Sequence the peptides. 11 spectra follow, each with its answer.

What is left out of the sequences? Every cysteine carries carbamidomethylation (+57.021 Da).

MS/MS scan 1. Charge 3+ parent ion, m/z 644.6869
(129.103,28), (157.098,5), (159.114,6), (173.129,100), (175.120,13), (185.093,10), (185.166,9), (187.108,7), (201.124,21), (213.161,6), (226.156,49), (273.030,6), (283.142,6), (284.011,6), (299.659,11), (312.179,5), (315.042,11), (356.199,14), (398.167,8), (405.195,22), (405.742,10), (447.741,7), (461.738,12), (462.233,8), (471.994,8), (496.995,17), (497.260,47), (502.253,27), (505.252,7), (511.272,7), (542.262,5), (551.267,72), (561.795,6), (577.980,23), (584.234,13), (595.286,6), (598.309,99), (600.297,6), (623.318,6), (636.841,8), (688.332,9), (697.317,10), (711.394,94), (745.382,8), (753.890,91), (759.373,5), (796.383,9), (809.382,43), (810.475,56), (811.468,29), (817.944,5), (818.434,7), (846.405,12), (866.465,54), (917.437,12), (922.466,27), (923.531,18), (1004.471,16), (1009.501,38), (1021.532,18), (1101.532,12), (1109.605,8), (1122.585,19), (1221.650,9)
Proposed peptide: SIPKPGQDGEIVITGQHR
Reliability: very high
Theoretical neutral mass: 1931.0225 Da
From protein: Activating signal cointegrator 1 complex subunit 1 (ASCC1, Q8N9N2)
Order not fixed by the main ion series: S1-I2, P5-D8, G9-E10, G15-Q16
Peak labels:
(129.103,28) = n/a, (157.098,5) = n/a, (159.114,6) = n/a, (173.129,100) = a2, (175.120,13) = y1, (185.093,10) = n/a, (185.166,9) = int(IV-CO), (187.108,7) = n/a, (201.124,21) = b2, (213.161,6) = int(IV), (226.156,49) = int(PK), (273.030,6) = n/a, (283.142,6) = int(PGQ), (284.011,6) = n/a, (299.659,11) = y5 2+, (312.179,5) = y2, (315.042,11) = n/a, (356.199,14) = y6 2+, (398.167,8) = int(PGQD), (405.195,22) = n/a, (405.742,10) = n/a, (447.741,7) = n/a, (461.738,12) = n/a, (462.233,8) = n/a, (471.994,8) = n/a, (496.995,17) = n/a, (497.260,47) = y4, (502.253,27) = n/a, (505.252,7) = b10 2+, (511.272,7) = n/a, (542.262,5) = n/a, (551.267,72) = n/a, (561.795,6) = b11 2+, (577.980,23) = y16 3+, (584.234,13) = int(PGQDGE), (595.286,6) = n/a, (598.309,99) = y5, (600.297,6) = n/a, (623.318,6) = int(PKPGQD), (636.841,8) = n/a, (688.332,9) = n/a, (697.317,10) = n/a, (711.394,94) = y6, (745.382,8) = y14-NH3 2+, (753.890,91) = y14 2+, (759.373,5) = n/a, (796.383,9) = n/a, (809.382,43) = n/a, (810.475,56) = n/a, (811.468,29) = n/a, (817.944,5) = y15 2+, (818.434,7) = n/a, (846.405,12) = n/a, (866.465,54) = y16 2+, (917.437,12) = n/a, (922.466,27) = n/a, (923.531,18) = n/a, (1004.471,16) = n/a, (1009.501,38) = b10, (1021.532,18) = n/a, (1101.532,12) = n/a, (1109.605,8) = y10, (1122.585,19) = b11, (1221.650,9) = b12

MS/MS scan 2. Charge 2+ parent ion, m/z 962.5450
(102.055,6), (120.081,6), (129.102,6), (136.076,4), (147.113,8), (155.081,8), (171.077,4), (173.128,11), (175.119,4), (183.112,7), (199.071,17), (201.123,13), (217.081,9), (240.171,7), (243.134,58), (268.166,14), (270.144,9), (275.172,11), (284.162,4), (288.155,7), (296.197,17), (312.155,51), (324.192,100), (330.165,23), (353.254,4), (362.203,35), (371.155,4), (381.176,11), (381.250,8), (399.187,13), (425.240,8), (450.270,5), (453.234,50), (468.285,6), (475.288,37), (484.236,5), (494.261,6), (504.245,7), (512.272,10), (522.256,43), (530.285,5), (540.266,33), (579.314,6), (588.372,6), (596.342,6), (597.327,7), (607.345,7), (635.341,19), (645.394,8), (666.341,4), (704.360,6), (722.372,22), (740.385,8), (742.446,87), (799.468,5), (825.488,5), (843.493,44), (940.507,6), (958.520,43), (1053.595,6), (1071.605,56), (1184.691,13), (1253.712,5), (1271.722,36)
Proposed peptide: [-17.0265]-QVLESISIIDTPGILSGAK
Reliability: very high
Theoretical neutral mass: 1923.0565 Da
From protein: EH domain-containing protein 2 (EHD2, Q9NZN4)
Order not fixed by the main ion series: Q1-L3, G17-A18
Peak labels:
(102.055,6) = imm. E, (120.081,6) = n/a, (129.102,6) = y1-H2O, (136.076,4) = n/a, (147.113,8) = y1, (155.081,8) = int(PG), (171.077,4) = n/a, (173.128,11) = n/a, (175.119,4) = n/a, (183.112,7) = a2, (199.071,17) = int(ES-H2O), (201.123,13) = y2-NH3, (217.081,9) = int(ES), (240.171,7) = n/a, (243.134,58) = int(LE), (268.166,14) = int(PGI), (270.144,9) = int(SIS-H2O), (275.172,11) = y3, (284.162,4) = n/a, (288.155,7) = int(SIS), (296.197,17) = a3, (312.155,51) = int(LES-H2O), (324.192,100) = b3, (330.165,23) = int(LES), (353.254,4) = n/a, (362.203,35) = y4, (371.155,4) = int(DTPG), (381.176,11) = n/a, (381.250,8) = int(PGIL), (399.187,13) = n/a, (425.240,8) = a4, (450.270,5) = n/a, (453.234,50) = b4, (468.285,6) = int(PGILS), (475.288,37) = y5, (484.236,5) = n/a, (494.261,6) = n/a, (504.245,7) = n/a, (512.272,10) = a5, (522.256,43) = b5-H2O, (530.285,5) = n/a, (540.266,33) = b5, (579.314,6) = n/a, (588.372,6) = y6, (596.342,6) = n/a, (597.327,7) = n/a, (607.345,7) = n/a, (635.341,19) = b6-H2O, (645.394,8) = y7, (666.341,4) = n/a, (704.360,6) = n/a, (722.372,22) = b7-H2O, (740.385,8) = b7, (742.446,87) = y8, (799.468,5) = n/a, (825.488,5) = y9-H2O, (843.493,44) = y9, (940.507,6) = y10-H2O, (958.520,43) = y10, (1053.595,6) = y11-H2O, (1071.605,56) = y11, (1184.691,13) = y12, (1253.712,5) = y13-H2O, (1271.722,36) = y13

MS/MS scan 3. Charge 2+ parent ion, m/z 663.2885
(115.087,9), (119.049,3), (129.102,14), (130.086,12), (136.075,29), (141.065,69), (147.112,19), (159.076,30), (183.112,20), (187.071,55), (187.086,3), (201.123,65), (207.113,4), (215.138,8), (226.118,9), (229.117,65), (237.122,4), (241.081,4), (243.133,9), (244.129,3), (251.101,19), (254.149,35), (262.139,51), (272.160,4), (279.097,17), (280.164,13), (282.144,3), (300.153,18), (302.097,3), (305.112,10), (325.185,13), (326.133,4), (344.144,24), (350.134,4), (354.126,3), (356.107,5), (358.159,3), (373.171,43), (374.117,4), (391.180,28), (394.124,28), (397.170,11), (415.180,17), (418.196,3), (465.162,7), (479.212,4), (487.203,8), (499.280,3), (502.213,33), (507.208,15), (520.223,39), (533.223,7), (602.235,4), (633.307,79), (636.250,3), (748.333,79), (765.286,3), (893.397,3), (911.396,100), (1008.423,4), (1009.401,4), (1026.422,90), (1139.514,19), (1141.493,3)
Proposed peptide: ADLDYDIEEDK
Reliability: very high
Theoretical neutral mass: 1324.5671 Da
From protein: PRKCA-binding protein (PICK1, Q9NRD5)
Order not fixed by the main ion series: A1-D2
Peak labels:
(115.087,9) = n/a, (119.049,3) = n/a, (129.102,14) = y1-H2O, (130.086,12) = y1-NH3, (136.075,29) = imm. Y, (141.065,69) = n/a, (147.112,19) = y1, (159.076,30) = a2, (183.112,20) = n/a, (187.071,55) = b2, (187.086,3) = n/a, (201.123,65) = int(DL-CO), (207.113,4) = n/a, (215.138,8) = int(IE-CO), (226.118,9) = n/a, (229.117,65) = int(DL), (237.122,4) = n/a, (241.081,4) = n/a, (243.133,9) = int(IE), (244.129,3) = y2-H2O, (251.101,19) = int(DY-CO), (254.149,35) = n/a, (262.139,51) = y2, (272.160,4) = a3, (279.097,17) = int(DY), (280.164,13) = n/a, (282.144,3) = b3-H2O, (300.153,18) = b3, (302.097,3) = n/a, (305.112,10) = n/a, (325.185,13) = n/a, (326.133,4) = n/a, (344.144,24) = int(DLD), (350.134,4) = n/a, (354.126,3) = n/a, (356.107,5) = int(EED-H2O), (358.159,3) = int(DIE), (373.171,43) = y3-H2O, (374.117,4) = int(EED), (391.180,28) = y3, (394.124,28) = int(DYD), (397.170,11) = b4-H2O, (415.180,17) = b4, (418.196,3) = n/a, (465.162,7) = n/a, (479.212,4) = n/a, (487.203,8) = int(DIEE), (499.280,3) = n/a, (502.213,33) = y4-H2O, (507.208,15) = int(DLDY), (520.223,39) = y4, (533.223,7) = n/a, (602.235,4) = n/a, (633.307,79) = y5, (636.250,3) = n/a, (748.333,79) = y6, (765.286,3) = n/a, (893.397,3) = n/a, (911.396,100) = y7, (1008.423,4) = n/a, (1009.401,4) = y8-NH3, (1026.422,90) = y8, (1139.514,19) = y9, (1141.493,3) = n/a

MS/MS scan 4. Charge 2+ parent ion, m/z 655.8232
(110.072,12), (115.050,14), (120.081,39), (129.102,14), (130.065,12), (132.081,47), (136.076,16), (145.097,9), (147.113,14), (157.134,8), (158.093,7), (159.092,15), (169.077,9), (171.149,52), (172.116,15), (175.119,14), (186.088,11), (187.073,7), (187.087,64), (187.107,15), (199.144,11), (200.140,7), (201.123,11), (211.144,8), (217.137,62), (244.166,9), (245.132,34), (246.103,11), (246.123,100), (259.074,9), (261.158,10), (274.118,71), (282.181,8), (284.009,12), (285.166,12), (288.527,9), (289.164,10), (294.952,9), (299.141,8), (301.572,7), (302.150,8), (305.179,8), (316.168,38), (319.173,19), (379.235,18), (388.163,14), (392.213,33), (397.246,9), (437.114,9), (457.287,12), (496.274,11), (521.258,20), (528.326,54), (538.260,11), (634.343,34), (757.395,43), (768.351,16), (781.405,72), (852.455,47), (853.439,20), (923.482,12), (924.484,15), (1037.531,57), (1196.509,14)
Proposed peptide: SWNAAFLESSAK
Reliability: very high
Theoretical neutral mass: 1309.6303 Da
From protein: GTP-binding protein Rheb (RHEB, Q15382)
Order not fixed by the main ion series: S1-W2, S10-A11
Peak labels:
(110.072,12) = n/a, (115.050,14) = n/a, (120.081,39) = imm. F, (129.102,14) = y1-H2O, (130.065,12) = n/a, (132.081,47) = n/a, (136.076,16) = n/a, (145.097,9) = n/a, (147.113,14) = y1, (157.134,8) = n/a, (158.093,7) = n/a, (159.092,15) = imm. W, (169.077,9) = n/a, (171.149,52) = n/a, (172.116,15) = n/a, (175.119,14) = n/a, (186.088,11) = n/a, (187.073,7) = n/a, (187.087,64) = n/a, (187.107,15) = n/a, (199.144,11) = n/a, (200.140,7) = y2-H2O, (201.123,11) = y2-NH3, (211.144,8) = n/a, (217.137,62) = n/a, (244.166,9) = n/a, (245.132,34) = n/a, (246.103,11) = n/a, (246.123,100) = a2, (259.074,9) = n/a, (261.158,10) = n/a, (274.118,71) = b2, (282.181,8) = n/a, (284.009,12) = n/a, (285.166,12) = n/a, (288.527,9) = n/a, (289.164,10) = n/a, (294.952,9) = n/a, (299.141,8) = n/a, (301.572,7) = n/a, (302.150,8) = n/a, (305.179,8) = y3, (316.168,38) = n/a, (319.173,19) = n/a, (379.235,18) = n/a, (388.163,14) = b3, (392.213,33) = y4, (397.246,9) = n/a, (437.114,9) = n/a, (457.287,12) = n/a, (496.274,11) = n/a, (521.258,20) = y5, (528.326,54) = n/a, (538.260,11) = n/a, (634.343,34) = y6, (757.395,43) = n/a, (768.351,16) = n/a, (781.405,72) = y7, (852.455,47) = y8, (853.439,20) = n/a, (923.482,12) = y9, (924.484,15) = n/a, (1037.531,57) = y10, (1196.509,14) = n/a

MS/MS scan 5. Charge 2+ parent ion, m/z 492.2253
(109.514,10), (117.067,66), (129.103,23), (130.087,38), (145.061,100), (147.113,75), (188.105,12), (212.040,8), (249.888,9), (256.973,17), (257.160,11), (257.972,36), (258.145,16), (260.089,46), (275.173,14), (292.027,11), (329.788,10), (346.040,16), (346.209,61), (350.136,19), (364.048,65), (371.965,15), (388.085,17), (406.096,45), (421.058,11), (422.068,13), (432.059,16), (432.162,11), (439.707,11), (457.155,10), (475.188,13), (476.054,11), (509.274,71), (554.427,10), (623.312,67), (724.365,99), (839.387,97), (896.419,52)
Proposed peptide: SGN[+0.9840]TNYAQK
Reliability: very high
Theoretical neutral mass: 982.4356 Da
From protein: Immunoglobulin heavy variable 1-58 (IGHV1-58, A0A0C4DH39)
Order not fixed by the main ion series: none
Peak labels:
(109.514,10) = n/a, (117.067,66) = a2, (129.103,23) = y1-H2O, (130.087,38) = y1-NH3, (145.061,100) = b2, (147.113,75) = y1, (188.105,12) = n/a, (212.040,8) = n/a, (249.888,9) = n/a, (256.973,17) = n/a, (257.160,11) = y2-H2O, (257.972,36) = n/a, (258.145,16) = y2-NH3, (260.089,46) = b3, (275.173,14) = y2, (292.027,11) = n/a, (329.788,10) = n/a, (346.040,16) = n/a, (346.209,61) = y3, (350.136,19) = n/a, (364.048,65) = n/a, (371.965,15) = n/a, (388.085,17) = n/a, (406.096,45) = n/a, (421.058,11) = n/a, (422.068,13) = n/a, (432.059,16) = n/a, (432.162,11) = n/a, (439.707,11) = y8-H2O 2+, (457.155,10) = n/a, (475.188,13) = n/a, (476.054,11) = n/a, (509.274,71) = y4, (554.427,10) = n/a, (623.312,67) = y5, (724.365,99) = y6, (839.387,97) = y7, (896.419,52) = y8

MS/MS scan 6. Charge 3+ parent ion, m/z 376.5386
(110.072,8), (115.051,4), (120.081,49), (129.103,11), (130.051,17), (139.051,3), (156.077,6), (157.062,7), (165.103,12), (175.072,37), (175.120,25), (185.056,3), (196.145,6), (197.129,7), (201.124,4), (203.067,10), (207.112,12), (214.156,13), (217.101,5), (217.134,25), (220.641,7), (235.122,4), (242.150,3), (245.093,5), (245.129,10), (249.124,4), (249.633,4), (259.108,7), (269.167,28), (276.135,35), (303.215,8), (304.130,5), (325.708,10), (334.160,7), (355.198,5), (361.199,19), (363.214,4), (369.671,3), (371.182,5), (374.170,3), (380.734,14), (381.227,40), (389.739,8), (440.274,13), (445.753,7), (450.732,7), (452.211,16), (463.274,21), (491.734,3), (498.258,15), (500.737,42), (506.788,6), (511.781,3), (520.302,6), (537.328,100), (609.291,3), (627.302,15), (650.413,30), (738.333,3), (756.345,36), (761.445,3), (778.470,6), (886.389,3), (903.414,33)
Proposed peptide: N[+0.9840]SFQLPHKR
Reliability: very high
Theoretical neutral mass: 1126.5883 Da
From protein: Insulin-like peptide INSL5 (INSL5, Q9Y5Q6)
Order not fixed by the main ion series: none
Peak labels:
(110.072,8) = imm. H, (115.051,4) = n/a, (120.081,49) = imm. F, (129.103,11) = n/a, (130.051,17) = n/a, (139.051,3) = n/a, (156.077,6) = n/a, (157.062,7) = n/a, (165.103,12) = n/a, (175.072,37) = a2, (175.120,25) = y1, (185.056,3) = b2-H2O, (196.145,6) = n/a, (197.129,7) = n/a, (201.124,4) = n/a, (203.067,10) = b2, (207.112,12) = n/a, (214.156,13) = int(QL-CO), (217.101,5) = n/a, (217.134,25) = n/a, (220.641,7) = y3 2+, (235.122,4) = int(PH), (242.150,3) = int(QL), (245.093,5) = n/a, (245.129,10) = n/a, (249.124,4) = n/a, (249.633,4) = n/a, (259.108,7) = n/a, (269.167,28) = y4 2+, (276.135,35) = int(FQ), (303.215,8) = y2, (304.130,5) = n/a, (325.708,10) = y5 2+, (334.160,7) = n/a, (355.198,5) = n/a, (361.199,19) = n/a, (363.214,4) = int(PHK), (369.671,3) = n/a, (371.182,5) = n/a, (374.170,3) = n/a, (380.734,14) = n/a, (381.227,40) = y6-NH3 2+, (389.739,8) = y6 2+, (440.274,13) = y3, (445.753,7) = n/a, (450.732,7) = n/a, (452.211,16) = n/a, (463.274,21) = y7 2+, (491.734,3) = n/a, (498.258,15) = n/a, (500.737,42) = n/a, (506.788,6) = y8 2+, (511.781,3) = n/a, (520.302,6) = y4-NH3, (537.328,100) = y4, (609.291,3) = n/a, (627.302,15) = n/a, (650.413,30) = y5, (738.333,3) = n/a, (756.345,36) = n/a, (761.445,3) = y6-NH3, (778.470,6) = y6, (886.389,3) = n/a, (903.414,33) = n/a

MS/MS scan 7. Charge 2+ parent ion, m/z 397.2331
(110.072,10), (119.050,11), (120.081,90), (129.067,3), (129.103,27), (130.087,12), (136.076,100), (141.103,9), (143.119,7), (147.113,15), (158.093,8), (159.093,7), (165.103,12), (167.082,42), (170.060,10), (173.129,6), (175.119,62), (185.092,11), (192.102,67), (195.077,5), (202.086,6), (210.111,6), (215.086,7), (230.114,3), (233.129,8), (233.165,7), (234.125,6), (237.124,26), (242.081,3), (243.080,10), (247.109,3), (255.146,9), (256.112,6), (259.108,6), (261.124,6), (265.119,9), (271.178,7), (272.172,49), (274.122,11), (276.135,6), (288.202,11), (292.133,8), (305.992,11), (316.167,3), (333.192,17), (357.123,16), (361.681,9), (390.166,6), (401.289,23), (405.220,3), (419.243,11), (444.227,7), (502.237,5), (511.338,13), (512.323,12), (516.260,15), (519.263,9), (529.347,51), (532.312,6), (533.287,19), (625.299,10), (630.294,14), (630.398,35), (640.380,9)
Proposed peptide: YTQLLR
Reliability: very high
Theoretical neutral mass: 792.4494 Da
Order not fixed by the main ion series: none
Peak labels:
(110.072,10) = n/a, (119.050,11) = n/a, (120.081,90) = n/a, (129.067,3) = n/a, (129.103,27) = n/a, (130.087,12) = n/a, (136.076,100) = imm. Y, (141.103,9) = n/a, (143.119,7) = n/a, (147.113,15) = n/a, (158.093,8) = y1-NH3, (159.093,7) = n/a, (165.103,12) = n/a, (167.082,42) = n/a, (170.060,10) = n/a, (173.129,6) = n/a, (175.119,62) = y1, (185.092,11) = n/a, (192.102,67) = n/a, (195.077,5) = n/a, (202.086,6) = n/a, (210.111,6) = n/a, (215.086,7) = n/a, (230.114,3) = n/a, (233.129,8) = n/a, (233.165,7) = n/a, (234.125,6) = n/a, (237.124,26) = a2, (242.081,3) = n/a, (243.080,10) = n/a, (247.109,3) = b2-H2O, (255.146,9) = n/a, (256.112,6) = n/a, (259.108,6) = n/a, (261.124,6) = n/a, (265.119,9) = b2, (271.178,7) = y2-NH3, (272.172,49) = n/a, (274.122,11) = n/a, (276.135,6) = n/a, (288.202,11) = y2, (292.133,8) = n/a, (305.992,11) = n/a, (316.167,3) = n/a, (333.192,17) = n/a, (357.123,16) = n/a, (361.681,9) = n/a, (390.166,6) = n/a, (401.289,23) = y3, (405.220,3) = n/a, (419.243,11) = n/a, (444.227,7) = n/a, (502.237,5) = n/a, (511.338,13) = y4-H2O, (512.323,12) = y4-NH3, (516.260,15) = n/a, (519.263,9) = n/a, (529.347,51) = y4, (532.312,6) = n/a, (533.287,19) = n/a, (625.299,10) = n/a, (630.294,14) = n/a, (630.398,35) = y5, (640.380,9) = n/a

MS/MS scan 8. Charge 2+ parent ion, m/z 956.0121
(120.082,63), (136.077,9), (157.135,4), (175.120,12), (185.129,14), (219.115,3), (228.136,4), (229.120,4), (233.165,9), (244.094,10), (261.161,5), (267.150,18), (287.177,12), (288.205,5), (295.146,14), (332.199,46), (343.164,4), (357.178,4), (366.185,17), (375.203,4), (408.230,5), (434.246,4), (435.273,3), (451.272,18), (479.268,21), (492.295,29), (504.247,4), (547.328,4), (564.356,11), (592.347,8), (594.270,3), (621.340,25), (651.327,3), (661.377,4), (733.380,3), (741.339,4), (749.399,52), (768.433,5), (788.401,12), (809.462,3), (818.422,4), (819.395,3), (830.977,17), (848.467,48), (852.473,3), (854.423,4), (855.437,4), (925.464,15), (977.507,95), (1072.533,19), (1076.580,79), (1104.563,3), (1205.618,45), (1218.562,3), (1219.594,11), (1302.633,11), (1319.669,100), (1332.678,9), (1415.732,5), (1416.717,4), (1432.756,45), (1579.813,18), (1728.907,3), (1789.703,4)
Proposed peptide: LAFFLNEVEVQEGFLR
Reliability: very high
Theoretical neutral mass: 1909.9938 Da
From protein: Activating signal cointegrator 1 complex subunit 1 (ASCC1, Q8N9N2)
Order not fixed by the main ion series: L1-A2
Peak labels:
(120.082,63) = imm. F, (136.077,9) = n/a, (157.135,4) = a2, (175.120,12) = y1, (185.129,14) = b2, (219.115,3) = int(AF), (228.136,4) = int(LN), (229.120,4) = int(EV), (233.165,9) = int(FL-CO), (244.094,10) = int(NE), (261.161,5) = int(FL), (267.150,18) = int(FF-CO), (287.177,12) = n/a, (288.205,5) = y2, (295.146,14) = int(FF), (332.199,46) = b3, (343.164,4) = int(NEV), (357.178,4) = int(LNE), (366.185,17) = int(AFF), (375.203,4) = int(FLN), (408.230,5) = int(FFL), (434.246,4) = n/a, (435.273,3) = y3, (451.272,18) = a4, (479.268,21) = b4, (492.295,29) = y4, (504.247,4) = int(FLNE), (547.328,4) = n/a, (564.356,11) = a5, (592.347,8) = b5, (594.270,3) = n/a, (621.340,25) = y5, (651.327,3) = y11-H2O 2+, (661.377,4) = n/a, (733.380,3) = n/a, (741.339,4) = n/a, (749.399,52) = y6, (768.433,5) = n/a, (788.401,12) = n/a, (809.462,3) = n/a, (818.422,4) = n/a, (819.395,3) = n/a, (830.977,17) = n/a, (848.467,48) = y7, (852.473,3) = n/a, (854.423,4) = n/a, (855.437,4) = y14-NH3 2+, (925.464,15) = n/a, (977.507,95) = y8, (1072.533,19) = n/a, (1076.580,79) = y9, (1104.563,3) = n/a, (1205.618,45) = y10, (1218.562,3) = n/a, (1219.594,11) = n/a, (1302.633,11) = y11-NH3, (1319.669,100) = y11, (1332.678,9) = n/a, (1415.732,5) = y12-NH3, (1416.717,4) = n/a, (1432.756,45) = y12, (1579.813,18) = y13, (1728.907,3) = n/a, (1789.703,4) = n/a

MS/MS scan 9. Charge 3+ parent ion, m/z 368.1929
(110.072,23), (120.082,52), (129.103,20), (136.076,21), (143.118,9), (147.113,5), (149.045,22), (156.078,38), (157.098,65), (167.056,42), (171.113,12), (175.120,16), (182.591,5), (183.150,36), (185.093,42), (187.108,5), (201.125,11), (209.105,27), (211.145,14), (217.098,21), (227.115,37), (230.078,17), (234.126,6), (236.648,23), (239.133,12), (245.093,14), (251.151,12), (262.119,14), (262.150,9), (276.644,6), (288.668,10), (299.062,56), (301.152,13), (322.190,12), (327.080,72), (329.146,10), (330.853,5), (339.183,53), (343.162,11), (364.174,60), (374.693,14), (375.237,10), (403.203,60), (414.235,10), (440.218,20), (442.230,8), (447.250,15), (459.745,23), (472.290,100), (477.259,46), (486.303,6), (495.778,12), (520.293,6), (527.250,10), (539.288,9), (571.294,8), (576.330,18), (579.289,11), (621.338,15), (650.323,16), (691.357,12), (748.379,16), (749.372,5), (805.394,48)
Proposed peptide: SPLGGDVLHAH
Reliability: very high
Theoretical neutral mass: 1101.5567 Da
From protein: SAM pointed domain-containing Ets transcription factor (SPDEF, O95238)
Order not fixed by the main ion series: none
Peak labels:
(110.072,23) = imm. H, (120.082,52) = n/a, (129.103,20) = n/a, (136.076,21) = n/a, (143.118,9) = n/a, (147.113,5) = n/a, (149.045,22) = n/a, (156.078,38) = y1, (157.098,65) = a2, (167.056,42) = n/a, (171.113,12) = n/a, (175.120,16) = n/a, (182.591,5) = y3 2+, (183.150,36) = n/a, (185.093,42) = b2, (187.108,5) = n/a, (201.125,11) = n/a, (209.105,27) = y2-H2O, (211.145,14) = n/a, (217.098,21) = n/a, (227.115,37) = y2, (230.078,17) = int(GGD), (234.126,6) = n/a, (236.648,23) = n/a, (239.133,12) = y4 2+, (245.093,14) = n/a, (251.151,12) = n/a, (262.119,14) = n/a, (262.150,9) = n/a, (276.644,6) = n/a, (288.668,10) = y5 2+, (299.062,56) = n/a, (301.152,13) = n/a, (322.190,12) = int(LHA), (327.080,72) = n/a, (329.146,10) = int(GGDV), (330.853,5) = n/a, (339.183,53) = y10 3+, (343.162,11) = int(LGGD), (364.174,60) = y3, (374.693,14) = y7 2+, (375.237,10) = n/a, (403.203,60) = y8 2+, (414.235,10) = n/a, (440.218,20) = int(PLGGD), (442.230,8) = n/a, (447.250,15) = n/a, (459.745,23) = y9 2+, (472.290,100) = n/a, (477.259,46) = y4, (486.303,6) = n/a, (495.778,12) = n/a, (520.293,6) = n/a, (527.250,10) = b6, (539.288,9) = int(PLGGDV), (571.294,8) = n/a, (576.330,18) = y5, (579.289,11) = n/a, (621.338,15) = n/a, (650.323,16) = n/a, (691.357,12) = y6, (748.379,16) = y7, (749.372,5) = n/a, (805.394,48) = y8

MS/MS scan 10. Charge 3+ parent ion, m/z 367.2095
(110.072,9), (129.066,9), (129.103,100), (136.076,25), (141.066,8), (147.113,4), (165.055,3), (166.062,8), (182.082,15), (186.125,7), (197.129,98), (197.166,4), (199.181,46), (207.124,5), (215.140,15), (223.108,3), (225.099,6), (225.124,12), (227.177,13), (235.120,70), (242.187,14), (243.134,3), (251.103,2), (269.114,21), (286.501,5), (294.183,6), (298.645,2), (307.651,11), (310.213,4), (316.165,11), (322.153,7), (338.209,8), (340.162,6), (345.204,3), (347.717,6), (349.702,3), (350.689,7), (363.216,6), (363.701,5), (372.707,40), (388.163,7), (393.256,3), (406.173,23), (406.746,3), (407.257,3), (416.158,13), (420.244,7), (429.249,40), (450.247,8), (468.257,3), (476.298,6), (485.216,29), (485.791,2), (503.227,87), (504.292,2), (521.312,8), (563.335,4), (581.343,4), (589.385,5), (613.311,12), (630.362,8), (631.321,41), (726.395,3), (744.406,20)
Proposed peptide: ELLLKPHSY
Reliability: very high
Theoretical neutral mass: 1098.6073 Da
From protein: SAM pointed domain-containing Ets transcription factor (SPDEF, O95238)
Order not fixed by the main ion series: none
Peak labels:
(110.072,9) = imm. H, (129.066,9) = n/a, (129.103,100) = n/a, (136.076,25) = imm. Y, (141.066,8) = n/a, (147.113,4) = n/a, (165.055,3) = n/a, (166.062,8) = n/a, (182.082,15) = y1, (186.125,7) = n/a, (197.129,98) = n/a, (197.166,4) = n/a, (199.181,46) = int(LL-CO), (207.124,5) = int(PH-CO), (215.140,15) = a2, (223.108,3) = n/a, (225.099,6) = int(HS), (225.124,12) = b2-H2O, (227.177,13) = int(LL), (235.120,70) = int(PH), (242.187,14) = int(LK), (243.134,3) = b2, (251.103,2) = y2-H2O, (269.114,21) = y2, (286.501,5) = y7 3+, (294.183,6) = n/a, (298.645,2) = n/a, (307.651,11) = y5-NH3 2+, (310.213,4) = n/a, (316.165,11) = y5 2+, (322.153,7) = int(PHS), (338.209,8) = b3-H2O, (340.162,6) = n/a, (345.204,3) = n/a, (347.717,6) = n/a, (349.702,3) = n/a, (350.689,7) = n/a, (363.216,6) = int(KPH), (363.701,5) = y6-H2O 2+, (372.707,40) = y6 2+, (388.163,7) = y3-H2O, (393.256,3) = n/a, (406.173,23) = y3, (406.746,3) = n/a, (407.257,3) = b7-H2O 2+, (416.158,13) = n/a, (420.244,7) = y7-H2O 2+, (429.249,40) = y7 2+, (450.247,8) = int(KPHS), (468.257,3) = n/a, (476.298,6) = int(LKPH), (485.216,29) = y4-H2O, (485.791,2) = y8 2+, (503.227,87) = y4, (504.292,2) = n/a, (521.312,8) = n/a, (563.335,4) = n/a, (581.343,4) = n/a, (589.385,5) = n/a, (613.311,12) = y5-H2O, (630.362,8) = n/a, (631.321,41) = y5, (726.395,3) = y6-H2O, (744.406,20) = y6

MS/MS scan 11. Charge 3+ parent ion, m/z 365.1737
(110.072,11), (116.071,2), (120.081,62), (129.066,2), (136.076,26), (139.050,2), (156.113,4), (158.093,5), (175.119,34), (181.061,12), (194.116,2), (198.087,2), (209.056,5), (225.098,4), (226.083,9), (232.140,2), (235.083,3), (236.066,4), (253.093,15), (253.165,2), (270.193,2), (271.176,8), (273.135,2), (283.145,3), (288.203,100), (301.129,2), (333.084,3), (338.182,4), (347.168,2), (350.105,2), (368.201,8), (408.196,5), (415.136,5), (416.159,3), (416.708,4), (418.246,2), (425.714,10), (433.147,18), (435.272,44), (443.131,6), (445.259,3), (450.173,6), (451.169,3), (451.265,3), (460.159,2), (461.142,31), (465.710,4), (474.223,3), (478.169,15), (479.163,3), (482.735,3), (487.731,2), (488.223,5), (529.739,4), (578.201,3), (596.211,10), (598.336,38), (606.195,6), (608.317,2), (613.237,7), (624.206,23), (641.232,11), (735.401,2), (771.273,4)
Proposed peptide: ENDHYFLR
Reliability: very high
Theoretical neutral mass: 1092.4989 Da
From protein: Biotinidase (BTD, P43251)
Order not fixed by the main ion series: none
Peak labels:
(110.072,11) = imm. H, (116.071,2) = n/a, (120.081,62) = imm. F, (129.066,2) = n/a, (136.076,26) = imm. Y, (139.050,2) = n/a, (156.113,4) = n/a, (158.093,5) = y1-NH3, (175.119,34) = y1, (181.061,12) = n/a, (194.116,2) = n/a, (198.087,2) = n/a, (209.056,5) = n/a, (225.098,4) = int(DH-CO), (226.083,9) = b2-H2O, (232.140,2) = n/a, (235.083,3) = n/a, (236.066,4) = n/a, (253.093,15) = int(DH), (253.165,2) = n/a, (270.193,2) = y2-H2O, (271.176,8) = y2-NH3, (273.135,2) = int(HY-CO), (283.145,3) = n/a, (288.203,100) = y2, (301.129,2) = int(HY), (333.084,3) = n/a, (338.182,4) = n/a, (347.168,2) = n/a, (350.105,2) = n/a, (368.201,8) = y5 2+, (408.196,5) = n/a, (415.136,5) = n/a, (416.159,3) = int(DHY), (416.708,4) = y6-H2O 2+, (418.246,2) = y3-NH3, (425.714,10) = y6 2+, (433.147,18) = n/a, (435.272,44) = y3, (443.131,6) = n/a, (445.259,3) = n/a, (450.173,6) = n/a, (451.169,3) = n/a, (451.265,3) = n/a, (460.159,2) = n/a, (461.142,31) = n/a, (465.710,4) = n/a, (474.223,3) = y7-NH3 2+, (478.169,15) = b4-H2O, (479.163,3) = n/a, (482.735,3) = y7 2+, (487.731,2) = n/a, (488.223,5) = n/a, (529.739,4) = n/a, (578.201,3) = n/a, (596.211,10) = n/a, (598.336,38) = y4, (606.195,6) = n/a, (608.317,2) = n/a, (613.237,7) = n/a, (624.206,23) = n/a, (641.232,11) = b5-H2O, (735.401,2) = y5, (771.273,4) = n/a

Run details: Species sampled: Homo sapiens. Method used for fragmentation: HCD.